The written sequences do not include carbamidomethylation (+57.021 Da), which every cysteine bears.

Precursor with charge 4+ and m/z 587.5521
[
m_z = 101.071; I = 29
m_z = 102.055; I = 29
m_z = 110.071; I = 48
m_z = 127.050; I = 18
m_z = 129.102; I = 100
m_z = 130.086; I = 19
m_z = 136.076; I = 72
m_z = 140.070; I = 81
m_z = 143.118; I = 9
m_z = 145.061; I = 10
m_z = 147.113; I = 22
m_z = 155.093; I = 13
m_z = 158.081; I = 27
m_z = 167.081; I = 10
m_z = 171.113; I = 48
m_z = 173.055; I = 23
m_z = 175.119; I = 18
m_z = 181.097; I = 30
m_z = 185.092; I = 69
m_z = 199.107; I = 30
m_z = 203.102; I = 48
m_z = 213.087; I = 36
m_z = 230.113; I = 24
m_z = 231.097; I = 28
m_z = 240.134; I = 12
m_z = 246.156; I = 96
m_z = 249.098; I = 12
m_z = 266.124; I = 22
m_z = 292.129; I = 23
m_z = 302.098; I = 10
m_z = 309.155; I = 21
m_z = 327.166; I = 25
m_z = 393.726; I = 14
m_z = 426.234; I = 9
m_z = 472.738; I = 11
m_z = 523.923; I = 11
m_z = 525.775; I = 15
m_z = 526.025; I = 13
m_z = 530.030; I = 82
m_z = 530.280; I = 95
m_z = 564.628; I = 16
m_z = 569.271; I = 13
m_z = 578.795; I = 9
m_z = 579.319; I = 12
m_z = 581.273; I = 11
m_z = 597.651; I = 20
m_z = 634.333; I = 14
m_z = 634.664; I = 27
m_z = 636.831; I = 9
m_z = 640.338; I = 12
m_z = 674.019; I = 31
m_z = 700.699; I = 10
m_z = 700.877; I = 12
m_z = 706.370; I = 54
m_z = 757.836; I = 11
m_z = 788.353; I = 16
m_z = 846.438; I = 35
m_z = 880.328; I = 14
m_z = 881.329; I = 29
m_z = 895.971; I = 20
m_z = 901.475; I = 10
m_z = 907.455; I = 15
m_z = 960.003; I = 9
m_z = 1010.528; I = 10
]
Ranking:
1. ETPTQVYQKDKQDADRPLSK, near certain
Formula: C100H163N29O36; Calculated mass: 2346.1816 Da; Matched intensity: 51%; Precursor neutral mass: 2346.179 Da
Assigned peaks: 147.113: y1, 393.726: y7(2+), 901.475: y8, 579.319: y10(2+), 636.831: y11(2+), 700.877: y12(2+), 846.438: y14(2+), 564.628: y14(3+), 895.971: y15(2+), 597.651: y15(3+), 960.003: y16(2+), 640.338: y16(3+), 1010.528: y17(2+), 674.019: y17(3+), 706.370: y18(3+), 530.030: y18(4+), 231.097: b2, 129.102: y1-18, 130.086: y1-17, 213.087: b2-18, 102.055: a1, 203.102: a2, 302.098: internal DAD, 309.155: internal PTQ-18, 327.166: internal PTQ, 426.234: internal PTQV, 101.071: Imm-Q, 136.076: Imm-Y, 530.280: y18(4+) M+1

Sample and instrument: The sample was obtained from Homo sapiens. The sample: method: strong cation exchange fractionation; extract: strong cation exchange peptide fraction; fraction: SCX fraction 5. Digest: trypsin. Fragmentation was carried out by HCD.